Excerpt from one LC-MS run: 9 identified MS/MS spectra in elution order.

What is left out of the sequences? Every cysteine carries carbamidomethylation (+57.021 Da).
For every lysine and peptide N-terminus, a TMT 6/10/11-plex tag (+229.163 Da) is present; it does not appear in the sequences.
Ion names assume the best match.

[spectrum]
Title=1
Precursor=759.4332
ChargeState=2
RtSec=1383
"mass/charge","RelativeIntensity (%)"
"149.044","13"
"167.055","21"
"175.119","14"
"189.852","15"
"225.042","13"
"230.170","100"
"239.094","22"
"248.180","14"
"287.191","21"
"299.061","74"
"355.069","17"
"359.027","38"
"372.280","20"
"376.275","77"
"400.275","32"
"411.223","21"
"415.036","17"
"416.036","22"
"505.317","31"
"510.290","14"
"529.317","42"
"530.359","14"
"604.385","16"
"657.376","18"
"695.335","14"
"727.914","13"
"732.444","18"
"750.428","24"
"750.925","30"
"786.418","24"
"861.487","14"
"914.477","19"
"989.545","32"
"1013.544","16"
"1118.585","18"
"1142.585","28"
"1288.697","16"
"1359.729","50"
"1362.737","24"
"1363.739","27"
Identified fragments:
- y1, 376.275
- y2, 505.317
- y3, 604.385
- y4, 732.444
- y5, 861.487
- y7, 989.545
- y8, 1118.585
- b1, 287.191
- b2, 400.275
- b3, 529.317
- b5, 657.376
- b6, 786.418
- b7, 914.477
- b8, 1013.544
- b9, 1142.585
- a2, 372.280
- precursor-H2O++, 750.428
- cleaved tag, 230.170
- precursor-H2O++ isotope, 750.925
Best match: GIEGAEQVEK
Chance of being right: 99%
Measured neutral mass: 1516.852 Da

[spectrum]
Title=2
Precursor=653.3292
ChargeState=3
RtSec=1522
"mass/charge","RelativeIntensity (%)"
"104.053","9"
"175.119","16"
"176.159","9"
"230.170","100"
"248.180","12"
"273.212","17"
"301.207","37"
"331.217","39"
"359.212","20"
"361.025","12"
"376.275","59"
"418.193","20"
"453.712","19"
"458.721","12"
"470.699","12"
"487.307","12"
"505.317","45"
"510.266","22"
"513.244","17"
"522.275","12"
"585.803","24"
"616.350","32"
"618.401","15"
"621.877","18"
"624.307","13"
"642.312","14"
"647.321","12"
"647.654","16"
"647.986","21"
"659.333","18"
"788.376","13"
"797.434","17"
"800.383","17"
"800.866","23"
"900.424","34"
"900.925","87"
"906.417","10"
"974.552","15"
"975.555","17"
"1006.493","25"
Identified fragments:
- y1, 376.275
- y2, 505.317
- y3, 618.401
- y12++, 800.866
- b6, 906.417
- y2-H2O, 487.307
- precursor-H2O+++, 647.321
- precursor-NH3+++, 647.654
- imm M, 104.053
- cleaved tag, 230.170
- precursor-NH3+++ isotope, 647.986
Best match: QQSM[Oxidation]DAM[Oxidation]ASEIEK
Chance of being right: 90%
Protein: ATP synthase subunit b (atpF, A0A6P1ZK33); Measured neutral mass: 1956.966 Da

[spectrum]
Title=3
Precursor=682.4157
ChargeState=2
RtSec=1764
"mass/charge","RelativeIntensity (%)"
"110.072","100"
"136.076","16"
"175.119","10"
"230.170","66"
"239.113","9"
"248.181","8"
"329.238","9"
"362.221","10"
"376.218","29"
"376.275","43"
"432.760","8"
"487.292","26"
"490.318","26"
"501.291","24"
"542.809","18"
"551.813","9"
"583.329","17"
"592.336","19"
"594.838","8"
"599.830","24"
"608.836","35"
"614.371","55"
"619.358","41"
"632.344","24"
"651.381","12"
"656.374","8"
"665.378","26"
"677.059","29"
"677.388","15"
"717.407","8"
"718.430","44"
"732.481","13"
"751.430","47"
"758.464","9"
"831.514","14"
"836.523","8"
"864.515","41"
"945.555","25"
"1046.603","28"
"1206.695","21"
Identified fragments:
- y1, 376.275
- y5, 732.481
- b4, 632.344
- cleaved tag, 230.170
Best match: SSIDLATAK
Chance of being right: 90%
Measured neutral mass: 1362.817 Da
Another precursor seems to contribute: VLGDHLHTNLVENK, 3+, precursor 683.06. Ions: y2 490.318, b4 614.371, y3 619.358, y4 718.430, b5 751.430, y5 831.514, b6 864.515, y6 945.555, y7 1046.603

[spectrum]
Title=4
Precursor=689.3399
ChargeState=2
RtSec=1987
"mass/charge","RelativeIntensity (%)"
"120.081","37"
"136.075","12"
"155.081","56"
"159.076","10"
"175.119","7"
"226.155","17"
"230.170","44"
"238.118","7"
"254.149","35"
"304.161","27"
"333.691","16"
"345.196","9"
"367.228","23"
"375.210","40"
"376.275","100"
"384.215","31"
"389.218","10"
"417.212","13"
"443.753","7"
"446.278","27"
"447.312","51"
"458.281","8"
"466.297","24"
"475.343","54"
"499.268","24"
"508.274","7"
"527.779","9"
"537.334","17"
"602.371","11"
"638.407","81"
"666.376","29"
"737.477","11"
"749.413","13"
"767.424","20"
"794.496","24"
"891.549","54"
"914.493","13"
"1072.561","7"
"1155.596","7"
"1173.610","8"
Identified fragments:
- y1, 175.119
- y2, 304.161
- b1, 345.196
- b2, 458.281
- cleaved tag, 230.170
Best match: DIPICMDER
Chance of being right: 90%
Protein: Ribosomal RNA large subunit methyltransferase H (rlmH, A0ABX6NCR4); Measured neutral mass: 1376.665 Da

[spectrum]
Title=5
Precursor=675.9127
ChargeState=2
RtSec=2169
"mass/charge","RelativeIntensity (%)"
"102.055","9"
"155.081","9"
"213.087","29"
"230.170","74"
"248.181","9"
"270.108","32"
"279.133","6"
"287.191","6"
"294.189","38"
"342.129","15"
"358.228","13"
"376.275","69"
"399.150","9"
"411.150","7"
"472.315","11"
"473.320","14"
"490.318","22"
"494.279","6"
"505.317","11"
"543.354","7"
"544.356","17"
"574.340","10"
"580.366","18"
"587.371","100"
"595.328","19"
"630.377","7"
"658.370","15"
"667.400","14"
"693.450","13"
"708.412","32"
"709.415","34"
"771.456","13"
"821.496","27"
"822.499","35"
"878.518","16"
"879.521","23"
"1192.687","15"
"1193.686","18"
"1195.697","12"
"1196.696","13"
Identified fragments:
- y1, 376.275
- y3, 580.366
- y4, 693.450
- b1, 287.191
- b5, 658.370
- b6, 771.456
- a5, 630.377
- precursor-NH3++, 667.400
- cleaved tag, 230.170
Best match: GNSGIIGFK
Chance of being right: 99%
Protein: Chemotaxis protein CheA (E8L03_05850, A0ABX6ND03); Measured neutral mass: 1349.811 Da

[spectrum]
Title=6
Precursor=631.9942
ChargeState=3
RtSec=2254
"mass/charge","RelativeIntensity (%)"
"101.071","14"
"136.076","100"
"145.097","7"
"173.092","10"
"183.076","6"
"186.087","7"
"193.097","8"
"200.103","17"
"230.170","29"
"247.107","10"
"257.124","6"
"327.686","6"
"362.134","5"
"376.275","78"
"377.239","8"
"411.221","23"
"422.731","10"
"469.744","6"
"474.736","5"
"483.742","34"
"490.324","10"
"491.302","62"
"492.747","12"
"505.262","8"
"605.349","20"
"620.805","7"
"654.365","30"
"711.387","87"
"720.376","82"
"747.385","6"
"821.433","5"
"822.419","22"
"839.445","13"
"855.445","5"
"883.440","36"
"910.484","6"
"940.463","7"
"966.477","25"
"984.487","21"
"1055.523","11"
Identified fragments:
- y1, 376.275
- y2, 491.302
- y3, 654.365
- y3++, 327.686
- y4, 711.387
- y5, 839.445
- y6, 910.484
- b1, 377.239
- b2, 490.324
- b3, 605.349
- b4, 720.376
- b5, 883.440
- b6, 984.487
- b7, 1055.523
- y5-H2O, 821.433
- y5-NH3, 822.419
- y5-H2O++, 411.221
- b6-H2O, 966.477
- a5, 855.445
- internal TA-CO, 145.097
- internal TA, 173.092
- internal QG, 186.087
- internal AQ, 200.103
- internal AQG, 257.124
- imm Q, 101.071
- imm Y, 136.076
- cleaved tag, 230.170
Best match: FIDDYTAQGYDK
Chance of being right: 99%
Protein: ABC transporter substrate-binding protein (E8L03_15205, A0ABX6NKN9); Measured neutral mass: 1892.961 Da

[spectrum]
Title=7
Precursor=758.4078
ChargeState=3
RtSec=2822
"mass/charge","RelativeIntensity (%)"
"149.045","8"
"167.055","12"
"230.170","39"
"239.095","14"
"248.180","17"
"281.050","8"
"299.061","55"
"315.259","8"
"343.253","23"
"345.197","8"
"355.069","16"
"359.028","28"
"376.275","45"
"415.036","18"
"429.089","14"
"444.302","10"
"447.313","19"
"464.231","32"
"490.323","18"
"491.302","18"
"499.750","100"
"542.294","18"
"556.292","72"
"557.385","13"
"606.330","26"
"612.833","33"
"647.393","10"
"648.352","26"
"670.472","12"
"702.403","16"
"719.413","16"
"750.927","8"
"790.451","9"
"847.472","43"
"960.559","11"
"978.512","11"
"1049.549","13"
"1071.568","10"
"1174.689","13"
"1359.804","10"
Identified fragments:
- y1, 376.275
- y2, 491.302
- y3, 606.330
- y4, 719.413
- y5, 790.451
- y6, 847.472
- y7, 978.512
- y8, 1049.549
- b6++, 464.231
- b7++, 499.750
- b8++, 556.292
- b9++, 612.833
- b10++, 648.352
- cleaved tag, 230.170
Best match: TCHLGEALLAMGAIDDK
Chance of being right: 99%
Measured neutral mass: 2272.202 Da
Another precursor seems to contribute: ITILAEAAEK, 2+, precursor 758.97. Ions: b2 444.302, b3 557.385, y4 647.393, b4 670.472, y7 960.559, y9 1174.689

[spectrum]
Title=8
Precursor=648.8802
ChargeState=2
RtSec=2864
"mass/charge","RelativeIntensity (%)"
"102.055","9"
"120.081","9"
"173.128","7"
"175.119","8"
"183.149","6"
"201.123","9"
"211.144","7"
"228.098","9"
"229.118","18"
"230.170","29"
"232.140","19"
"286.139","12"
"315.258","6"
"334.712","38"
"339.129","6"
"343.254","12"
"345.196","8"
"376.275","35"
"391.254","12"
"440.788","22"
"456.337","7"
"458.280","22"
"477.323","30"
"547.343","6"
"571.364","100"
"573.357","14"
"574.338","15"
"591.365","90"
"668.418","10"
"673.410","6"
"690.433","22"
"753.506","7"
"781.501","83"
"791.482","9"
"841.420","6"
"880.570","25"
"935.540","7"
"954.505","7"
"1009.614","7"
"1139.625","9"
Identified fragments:
- y1, 175.119
- y2, 232.140
- y7, 841.420
- y8, 954.505
- b1, 343.254
- b2, 456.337
- a1, 315.258
- imm E, 102.055
- imm F, 120.081
- cleaved tag, 230.170
Best match: IIYGFIEGR
Chance of being right: 90%
Protein: Uncharacterized protein (DQK91_13620, A0A6P1ZGR8); Measured neutral mass: 1295.746 Da
Another precursor seems to contribute: DLLPIVEGSTVNTK, 3+, precursor 648.72. Ions: y1 376.275, b2 458.280, y2 477.323, b3 571.364, y3 591.365, b4 668.418, y4 690.433, b5 781.501, y5 791.482, b6 880.570, y7 935.540, b7 1009.614

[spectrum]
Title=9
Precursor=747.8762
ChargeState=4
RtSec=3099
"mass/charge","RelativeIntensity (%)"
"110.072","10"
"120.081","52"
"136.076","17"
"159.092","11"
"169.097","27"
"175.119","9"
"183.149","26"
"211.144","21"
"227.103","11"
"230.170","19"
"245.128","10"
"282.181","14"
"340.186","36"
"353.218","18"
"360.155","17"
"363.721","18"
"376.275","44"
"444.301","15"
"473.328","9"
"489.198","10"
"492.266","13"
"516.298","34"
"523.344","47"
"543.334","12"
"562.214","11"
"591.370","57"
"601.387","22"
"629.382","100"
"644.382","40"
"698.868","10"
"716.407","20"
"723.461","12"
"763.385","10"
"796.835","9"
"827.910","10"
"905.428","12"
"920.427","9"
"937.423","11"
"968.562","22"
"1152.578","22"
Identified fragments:
- y1, 175.119
- y8++, 489.198
- y14++, 796.835
- y17++, 937.423
- b4, 516.298
- b5, 629.382
- b8, 968.562
- y17-CH4SO++, 905.428
- a5, 601.387
- internal PAI, 282.181
- internal PIE, 340.186
- internal PAIA, 353.218
- imm H, 110.072
- imm F, 120.081
- cleaved tag, 230.170
Best match: TAGGIPIEFPAIAVCDGLAM[Oxidation]NHEGM[Oxidation]R
Chance of being right: 90%
Protein: Dihydroxy-acid dehydratase (ilvD, A0A6P1ZKK4); Measured neutral mass: 2987.476 Da

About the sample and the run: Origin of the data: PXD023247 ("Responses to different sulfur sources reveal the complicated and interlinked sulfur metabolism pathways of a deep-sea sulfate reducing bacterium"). The sample was prepared from Oceanidesulfovibrio marinus. Experimental condition: run type: fraction series; strain: CS1; material: cells. The digest was prepared with trypsin. How were the spectra acquired? On Q Exactive Plus, using HCD.